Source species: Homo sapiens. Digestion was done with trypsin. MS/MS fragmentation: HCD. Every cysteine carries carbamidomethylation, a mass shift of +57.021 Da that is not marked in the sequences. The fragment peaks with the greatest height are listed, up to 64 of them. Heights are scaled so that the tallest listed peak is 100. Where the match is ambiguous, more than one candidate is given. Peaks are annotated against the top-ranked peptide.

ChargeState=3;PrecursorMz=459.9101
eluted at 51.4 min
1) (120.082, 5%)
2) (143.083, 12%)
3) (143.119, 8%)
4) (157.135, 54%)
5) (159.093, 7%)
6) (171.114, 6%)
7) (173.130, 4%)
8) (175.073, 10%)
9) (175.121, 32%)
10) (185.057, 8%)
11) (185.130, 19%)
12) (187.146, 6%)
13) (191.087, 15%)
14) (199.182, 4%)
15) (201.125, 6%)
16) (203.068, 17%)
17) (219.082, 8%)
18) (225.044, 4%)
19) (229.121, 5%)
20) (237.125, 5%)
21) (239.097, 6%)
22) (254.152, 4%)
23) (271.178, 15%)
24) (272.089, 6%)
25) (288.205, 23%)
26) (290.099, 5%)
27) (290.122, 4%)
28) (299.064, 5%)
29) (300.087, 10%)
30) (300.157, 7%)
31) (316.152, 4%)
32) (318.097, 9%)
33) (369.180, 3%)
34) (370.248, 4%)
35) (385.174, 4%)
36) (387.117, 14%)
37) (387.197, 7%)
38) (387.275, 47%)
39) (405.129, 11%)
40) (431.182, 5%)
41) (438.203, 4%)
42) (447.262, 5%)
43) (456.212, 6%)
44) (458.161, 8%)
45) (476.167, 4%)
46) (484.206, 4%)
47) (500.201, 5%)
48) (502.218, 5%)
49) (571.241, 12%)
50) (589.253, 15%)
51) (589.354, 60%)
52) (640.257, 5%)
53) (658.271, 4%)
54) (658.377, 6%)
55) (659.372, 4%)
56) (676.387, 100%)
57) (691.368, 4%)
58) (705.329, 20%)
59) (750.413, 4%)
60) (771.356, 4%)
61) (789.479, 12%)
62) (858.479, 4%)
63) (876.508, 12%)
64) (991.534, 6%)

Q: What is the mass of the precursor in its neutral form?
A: From (m/z − 1.00728) × 3 we get 1376.708 Da.

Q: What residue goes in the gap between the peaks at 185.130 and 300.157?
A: A difference of 115.027 is observed; it matches aspartate (D), residue mass 115.027.

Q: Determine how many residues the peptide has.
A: The peptide has 13 residues.

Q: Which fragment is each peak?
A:
175.121: y(1) +R
288.205: y(2) +L
387.275: y(3) +V
589.354: y(5) +MA
676.387: y(6) +S
789.479: y(7) +L
876.508: y(8) +S
991.534: y(9) +D
185.130: b(2) +AL
300.157: b(3) +D
502.218: b(5) +SD
589.253: b(6) +S
271.178: y(2)-NH3
370.248: y(3)-NH3
658.377: y(6)-H2O
369.180: b(4)-H2O
484.206: b(5)-H2O
571.241: b(6)-H2O
771.356: b(8)-H2O
157.135: a(2)
143.119: internal AV-CO
171.114: internal AV
173.130: internal SL-CO
175.073: internal DS-CO
185.057: internal DS-H2O
191.087: internal SM-CO
201.125: internal SL
203.068: internal DS
219.082: internal SM
229.121: internal LD
272.089: internal SDS-H2O
290.099: internal SDS
290.122: internal SMA
300.087: internal DSD-H2O
316.152: internal LDS
318.097: internal DSD
405.129: internal DSDS
431.182: internal LDSD

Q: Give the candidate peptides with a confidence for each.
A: ALDSDSLSMAVLR
Match probability: 99%
Close rivals: none

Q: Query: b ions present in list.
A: b2, b3, b5 and b6.

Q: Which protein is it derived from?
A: Serine protease HTRA4 (HTRA4, P83105), residues 449 to 461.